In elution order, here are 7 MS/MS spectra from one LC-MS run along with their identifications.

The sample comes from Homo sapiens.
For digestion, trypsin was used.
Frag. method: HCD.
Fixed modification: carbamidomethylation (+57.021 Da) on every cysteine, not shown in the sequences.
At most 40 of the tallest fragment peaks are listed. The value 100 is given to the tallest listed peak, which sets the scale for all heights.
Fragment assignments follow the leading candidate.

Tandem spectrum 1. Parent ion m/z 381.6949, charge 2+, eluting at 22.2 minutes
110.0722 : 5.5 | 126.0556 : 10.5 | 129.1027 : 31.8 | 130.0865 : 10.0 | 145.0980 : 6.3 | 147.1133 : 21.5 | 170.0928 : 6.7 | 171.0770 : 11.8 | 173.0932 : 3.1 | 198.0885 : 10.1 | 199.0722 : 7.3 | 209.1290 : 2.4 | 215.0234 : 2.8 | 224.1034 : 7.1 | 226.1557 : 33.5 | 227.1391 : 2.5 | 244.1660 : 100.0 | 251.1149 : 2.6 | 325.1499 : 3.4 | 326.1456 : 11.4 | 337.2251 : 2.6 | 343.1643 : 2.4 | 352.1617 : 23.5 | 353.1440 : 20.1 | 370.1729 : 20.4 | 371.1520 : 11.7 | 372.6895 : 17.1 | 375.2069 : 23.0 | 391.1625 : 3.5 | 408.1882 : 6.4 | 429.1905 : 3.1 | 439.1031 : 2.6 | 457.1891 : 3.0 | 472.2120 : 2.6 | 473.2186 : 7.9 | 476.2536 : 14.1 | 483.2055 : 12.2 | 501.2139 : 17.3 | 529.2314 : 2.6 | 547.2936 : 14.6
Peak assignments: 147.1133 = y1 +K | 244.1660 = y2 +P | 375.2069 = y3 +M | 476.2536 = y4 +T | 547.2936 = y5 +A | 129.1027 = y1-H2O | 130.0865 = y1-NH3 | 226.1557 = y2-H2O | 227.1391 = y2-NH3 | 198.0885 = b2-H2O | 199.0722 = b2-NH3 | 370.1729 = b4-H2O | 501.2139 = b5-H2O | 372.6895 = precursor-H2O^2+ | 145.0980 = internal AT-CO | 173.0932 = internal AT | 391.1625 = internal SATM
Peptide call: QSATMPK (0.99)
Source protein: NUAK family SNF1-like kinase 1 (NUAK1, O60285)
Protein's organism: Homo sapiens
Precursor neutral mass: 761.375 Da
Residues the ladder does not order: Q1-S2

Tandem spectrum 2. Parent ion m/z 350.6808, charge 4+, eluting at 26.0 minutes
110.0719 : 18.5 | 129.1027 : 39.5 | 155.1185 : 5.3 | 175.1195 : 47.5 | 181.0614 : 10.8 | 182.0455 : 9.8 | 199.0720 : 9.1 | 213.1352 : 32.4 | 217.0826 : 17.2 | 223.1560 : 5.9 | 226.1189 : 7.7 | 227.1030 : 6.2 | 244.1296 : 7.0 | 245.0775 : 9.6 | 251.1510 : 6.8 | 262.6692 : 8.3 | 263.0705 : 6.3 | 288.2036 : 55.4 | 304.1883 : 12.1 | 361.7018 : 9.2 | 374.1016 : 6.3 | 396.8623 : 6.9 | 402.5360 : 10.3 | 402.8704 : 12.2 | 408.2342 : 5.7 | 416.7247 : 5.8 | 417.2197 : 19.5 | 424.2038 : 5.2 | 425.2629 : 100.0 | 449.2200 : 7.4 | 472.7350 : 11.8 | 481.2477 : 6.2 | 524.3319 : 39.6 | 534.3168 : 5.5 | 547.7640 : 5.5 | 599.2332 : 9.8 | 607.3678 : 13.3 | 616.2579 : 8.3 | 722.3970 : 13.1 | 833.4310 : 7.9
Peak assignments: 175.1195 = y1 +R | 288.2036 = y2 +I | 425.2629 = y3 +H | 213.1352 = y3^2+ | 524.3319 = y4 +V | 262.6692 = y4^2+ | 408.2342 = y3-NH3 | 607.3678 = y5-CH4SO | 722.3970 = y6-CH4SO | 449.2200 = y7-NH3^2+ | 217.0826 = internal DE-CO | 223.1560 = internal HI-CO | 244.1296 = internal KD | 245.0775 = internal DE | 251.1510 = internal HI | 263.0705 = internal DM[Oxidation] | 110.0719 = imm H
Peptide call: IKDEQDM[Oxidation]VHIR (0.90)
Source protein: NUAK family SNF1-like kinase 1 (NUAK1, O60285)
Protein's organism: Homo sapiens
Precursor neutral mass: 1398.694 Da
Residues the ladder does not order: I1-M7

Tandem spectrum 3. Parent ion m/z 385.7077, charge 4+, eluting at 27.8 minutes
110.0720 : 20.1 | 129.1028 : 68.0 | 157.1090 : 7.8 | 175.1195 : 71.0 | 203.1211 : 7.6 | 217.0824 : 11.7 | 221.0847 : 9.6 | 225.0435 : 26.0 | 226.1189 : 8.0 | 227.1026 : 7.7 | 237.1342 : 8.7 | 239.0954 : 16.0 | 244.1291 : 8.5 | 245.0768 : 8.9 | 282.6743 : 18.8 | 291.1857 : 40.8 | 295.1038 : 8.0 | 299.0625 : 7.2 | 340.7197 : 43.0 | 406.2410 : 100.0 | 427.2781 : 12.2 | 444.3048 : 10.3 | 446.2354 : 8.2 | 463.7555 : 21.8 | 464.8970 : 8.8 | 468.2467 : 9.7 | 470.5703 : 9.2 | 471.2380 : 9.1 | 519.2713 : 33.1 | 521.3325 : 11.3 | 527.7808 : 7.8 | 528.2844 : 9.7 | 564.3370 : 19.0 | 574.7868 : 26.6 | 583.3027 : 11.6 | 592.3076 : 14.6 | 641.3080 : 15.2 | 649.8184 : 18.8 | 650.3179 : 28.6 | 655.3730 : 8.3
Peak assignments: 175.1195 = y1 +R | 444.3048 = y3 +IR | 291.1857 = y4^2+ +H | 340.7197 = y5^2+ +V | 406.2410 = y6^2+ +M | 463.7555 = y7^2+ +D | 527.7808 = y8^2+ +Q | 592.3076 = y9^2+ +E | 649.8184 = y10^2+ +D | 157.1090 = y1-H2O | 427.2781 = y3-NH3 | 564.3370 = y4-NH3 | 282.6743 = y4-NH3^2+ | 519.2713 = y8-NH3^2+ | 583.3027 = y9-H2O^2+ | 641.3080 = y10-NH3^2+ | 468.2467 = b4-H2O | 217.0824 = internal DE-CO | 237.1342 = internal VH | 244.1291 = internal KD | 245.0768 = internal DE | 110.0720 = imm H | 528.2844 = y8^2+ isotope | 650.3179 = y10^2+ isotope
Peptide call: IKDEQDMVHIRR (0.99)
Source protein: NUAK family SNF1-like kinase 1 (NUAK1, O60285)
Protein's organism: Homo sapiens
Precursor neutral mass: 1538.802 Da
Residues the ladder does not order: I1-K2, I10-R11

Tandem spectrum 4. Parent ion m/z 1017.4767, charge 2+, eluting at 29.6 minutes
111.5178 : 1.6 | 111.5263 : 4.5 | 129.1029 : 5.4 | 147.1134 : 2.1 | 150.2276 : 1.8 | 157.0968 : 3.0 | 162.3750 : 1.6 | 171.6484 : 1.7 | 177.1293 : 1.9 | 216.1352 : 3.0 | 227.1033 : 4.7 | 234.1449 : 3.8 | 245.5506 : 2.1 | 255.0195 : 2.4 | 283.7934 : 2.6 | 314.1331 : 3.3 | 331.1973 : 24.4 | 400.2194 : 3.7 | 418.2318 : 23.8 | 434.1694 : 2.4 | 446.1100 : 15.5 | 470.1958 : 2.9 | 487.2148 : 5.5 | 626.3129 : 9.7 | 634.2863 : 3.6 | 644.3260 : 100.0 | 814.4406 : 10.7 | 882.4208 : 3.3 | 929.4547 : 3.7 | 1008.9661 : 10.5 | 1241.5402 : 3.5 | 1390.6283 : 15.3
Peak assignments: 147.1134 = y1 +K | 234.1449 = y2 +S | 331.1973 = y3 +P | 418.2318 = y4 +S | 644.3260 = y6 +PE | 814.4406 = y8 +AV | 929.4547 = y9 +D | 487.2148 = b4 | 634.2863 = b5 +F | 1390.6283 = b13 | 129.1029 = y1-H2O | 216.1352 = y2-H2O | 400.2194 = y4-H2O | 626.3129 = y6-H2O | 470.1958 = b4-NH3 | 1008.9661 = precursor-NH3^2+ | 227.1033 = internal PE | 314.1331 = internal PES
Peptide call: KENDFAQSGQDAVPESPSK (0.99)
Source protein: NUAK family SNF1-like kinase 1 (NUAK1, O60285)
Protein's organism: Homo sapiens
Precursor neutral mass: 2032.939 Da
Residues the ladder does not order: K1-D4, A6-Q10, A12-V13, P14-E15

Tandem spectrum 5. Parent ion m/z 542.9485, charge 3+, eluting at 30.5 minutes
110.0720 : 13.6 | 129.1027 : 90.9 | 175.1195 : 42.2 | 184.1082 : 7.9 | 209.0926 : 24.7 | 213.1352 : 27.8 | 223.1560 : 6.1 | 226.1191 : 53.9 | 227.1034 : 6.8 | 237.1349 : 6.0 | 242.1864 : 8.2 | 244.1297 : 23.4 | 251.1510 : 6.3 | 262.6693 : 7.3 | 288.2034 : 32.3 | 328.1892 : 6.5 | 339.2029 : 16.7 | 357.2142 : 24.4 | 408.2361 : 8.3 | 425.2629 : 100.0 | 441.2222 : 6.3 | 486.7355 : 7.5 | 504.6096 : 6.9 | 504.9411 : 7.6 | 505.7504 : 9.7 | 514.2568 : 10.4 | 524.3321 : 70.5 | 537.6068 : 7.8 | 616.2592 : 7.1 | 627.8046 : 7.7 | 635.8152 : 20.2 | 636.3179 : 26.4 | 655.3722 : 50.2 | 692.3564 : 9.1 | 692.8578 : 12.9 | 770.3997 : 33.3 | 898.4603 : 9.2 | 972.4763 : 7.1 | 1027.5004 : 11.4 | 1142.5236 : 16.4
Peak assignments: 175.1195 = y1 +R | 288.2034 = y2 +I | 425.2629 = y3 +H | 213.1352 = y3^2+ | 524.3321 = y4 +V | 262.6693 = y4^2+ | 655.3722 = y5 +M | 328.1892 = y5^2+ | 770.3997 = y6 +D | 898.4603 = y7 +Q | 1027.5004 = y8 +E | 514.2568 = y8^2+ | 1142.5236 = y9 +D | 635.8152 = y10^2+ +K | 692.3564 = y11^2+ +I | 504.6096 = y12^3+ +K | 244.1297 = b2 +DK | 357.2142 = b3 +I | 486.7355 = b8^2+ | 408.2361 = y3-NH3 | 441.2222 = y7-NH3^2+ | 226.1191 = b2-H2O | 227.1034 = b2-NH3 | 339.2029 = b3-H2O | 223.1560 = internal HI-CO | 237.1349 = internal VH | 242.1864 = internal KI | 251.1510 = internal HI | 110.0720 = imm H | 504.9411 = y12^3+ isotope | 636.3179 = y10^2+ isotope | 692.8578 = y11^2+ isotope
Peptide call: DKIKDEQDMVHIR (0.99)
Source protein: NUAK family SNF1-like kinase 1 (NUAK1, O60285)
Protein's organism: Homo sapiens
Precursor neutral mass: 1625.824 Da
Residues the ladder does not order: none

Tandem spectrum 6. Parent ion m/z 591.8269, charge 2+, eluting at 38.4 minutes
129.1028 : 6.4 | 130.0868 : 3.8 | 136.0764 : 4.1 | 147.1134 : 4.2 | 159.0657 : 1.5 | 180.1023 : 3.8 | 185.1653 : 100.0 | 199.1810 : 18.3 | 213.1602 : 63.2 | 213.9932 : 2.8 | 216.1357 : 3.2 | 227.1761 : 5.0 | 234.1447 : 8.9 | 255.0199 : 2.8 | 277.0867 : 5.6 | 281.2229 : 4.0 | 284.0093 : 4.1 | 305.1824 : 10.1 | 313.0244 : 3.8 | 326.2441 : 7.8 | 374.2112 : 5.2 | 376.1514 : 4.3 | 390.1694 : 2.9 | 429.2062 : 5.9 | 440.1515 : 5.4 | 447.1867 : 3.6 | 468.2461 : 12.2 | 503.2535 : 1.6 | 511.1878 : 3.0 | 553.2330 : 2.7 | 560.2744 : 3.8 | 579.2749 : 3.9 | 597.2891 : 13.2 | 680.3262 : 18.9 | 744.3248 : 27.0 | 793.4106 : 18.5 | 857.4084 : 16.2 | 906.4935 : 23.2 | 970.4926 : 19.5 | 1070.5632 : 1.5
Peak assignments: 147.1134 = y1 +K | 234.1447 = y2 +S | 305.1824 = y3 +A | 468.2461 = y4 +Y | 597.2891 = y5 +E | 744.3248 = y6 +M[Oxidation] | 857.4084 = y7 +I | 429.2062 = y7^2+ | 970.4926 = y8 +I | 213.1602 = b2 +IV | 326.2441 = b3 +I | 129.1028 = y1-H2O | 130.0868 = y1-NH3 | 216.1357 = y2-H2O | 579.2749 = y5-H2O | 680.3262 = y6-CH4SO | 793.4106 = y7-CH4SO | 906.4935 = y8-CH4SO | 185.1653 = a2 | 199.1810 = internal II-CO | 227.1761 = internal II | 277.0867 = internal M[Oxidation]E | 374.2112 = internal IIM[Oxidation] | 390.1694 = internal IM[Oxidation]E | 440.1515 = internal M[Oxidation]EY | 503.2535 = internal IIM[Oxidation]E | 511.1878 = internal M[Oxidation]EYA | 553.2330 = internal IM[Oxidation]EY | 136.0764 = imm Y
Peptide call: IVIIM[Oxidation]EYASK (0.99)
Source protein: NUAK family SNF1-like kinase 1 (NUAK1, O60285)
Protein's organism: Homo sapiens
Precursor neutral mass: 1181.639 Da
Residues the ladder does not order: I1-V2

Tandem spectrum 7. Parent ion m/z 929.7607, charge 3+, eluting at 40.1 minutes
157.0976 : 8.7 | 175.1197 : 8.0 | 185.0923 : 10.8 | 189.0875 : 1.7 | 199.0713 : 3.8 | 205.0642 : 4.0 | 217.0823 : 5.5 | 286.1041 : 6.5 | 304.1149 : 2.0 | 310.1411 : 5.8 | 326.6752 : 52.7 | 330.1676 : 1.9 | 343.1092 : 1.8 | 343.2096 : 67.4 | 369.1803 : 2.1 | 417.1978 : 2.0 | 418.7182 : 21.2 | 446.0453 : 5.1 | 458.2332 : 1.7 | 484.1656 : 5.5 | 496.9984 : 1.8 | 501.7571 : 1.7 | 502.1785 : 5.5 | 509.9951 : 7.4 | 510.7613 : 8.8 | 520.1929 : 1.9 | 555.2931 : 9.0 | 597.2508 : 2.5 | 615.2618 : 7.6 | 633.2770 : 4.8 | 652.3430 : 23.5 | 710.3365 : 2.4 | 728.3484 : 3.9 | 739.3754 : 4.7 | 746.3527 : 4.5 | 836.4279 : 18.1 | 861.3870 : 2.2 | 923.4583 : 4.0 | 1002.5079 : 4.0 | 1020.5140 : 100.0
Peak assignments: 175.1197 = y1 +R | 343.2096 = y3 +PA | 458.2332 = y4 +D | 555.2931 = y5 +P | 652.3430 = y6 +P | 326.6752 = y6^2+ | 739.3754 = y7 +S | 836.4279 = y8 +P | 418.7182 = y8^2+ | 923.4583 = y9 +S | 1020.5140 = y10 +P | 510.7613 = y10^2+ | 217.0823 = b2 +SE | 304.1149 = b3 +S | 520.1929 = b5 +SE | 633.2770 = b6 +L | 746.3527 = b7 +L | 861.3870 = b8 +D | 1002.5079 = y10-H2O | 501.7571 = y10-H2O^2+ | 199.0713 = b2-H2O | 286.1041 = b3-H2O | 502.1785 = b5-H2O | 615.2618 = b6-H2O | 728.3484 = b7-H2O | 189.0875 = a2 | 157.0976 = internal PS-CO | 185.0923 = internal PS | 205.0642 = internal M[Oxidation]G | 310.1411 = internal PPD | 330.1676 = internal SEL | 369.1803 = internal PSPS | 417.1978 = internal SSEL
Peptide call: SESSELLDSNDVM[Oxidation]GSSIPSPSPPDPAR (0.99)
Source protein: NUAK family SNF1-like kinase 1 (NUAK1, O60285)
Protein's organism: Homo sapiens
Precursor neutral mass: 2786.260 Da
Residues the ladder does not order: S1-E2, S4-E5, S9-I17, P25-A26